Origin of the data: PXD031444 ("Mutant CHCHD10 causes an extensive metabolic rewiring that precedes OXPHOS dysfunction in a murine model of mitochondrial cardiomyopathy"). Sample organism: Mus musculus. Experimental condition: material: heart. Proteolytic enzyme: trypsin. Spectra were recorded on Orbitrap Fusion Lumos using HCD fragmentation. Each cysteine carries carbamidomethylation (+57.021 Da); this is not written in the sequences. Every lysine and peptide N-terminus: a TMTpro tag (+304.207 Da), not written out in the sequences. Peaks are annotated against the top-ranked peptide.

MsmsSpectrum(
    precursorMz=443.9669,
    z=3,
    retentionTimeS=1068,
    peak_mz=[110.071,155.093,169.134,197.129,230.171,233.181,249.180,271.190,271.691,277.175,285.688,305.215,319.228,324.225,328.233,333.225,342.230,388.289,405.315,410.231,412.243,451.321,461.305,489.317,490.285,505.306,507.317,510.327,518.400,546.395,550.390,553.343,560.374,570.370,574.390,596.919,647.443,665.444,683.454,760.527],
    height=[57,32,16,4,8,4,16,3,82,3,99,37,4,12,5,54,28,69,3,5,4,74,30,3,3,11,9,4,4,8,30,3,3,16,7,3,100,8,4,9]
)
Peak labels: [(305.215, "whole tag"), (324.225, "y3++"), (451.321, "y1"), (550.390, "y2"), (647.443, "y3"), (665.444, "p++")]
Rank 1: LPAPPVK
Match probability: 75%
Runners-up: none of these, 25%
Observed mass: 1328.879 Da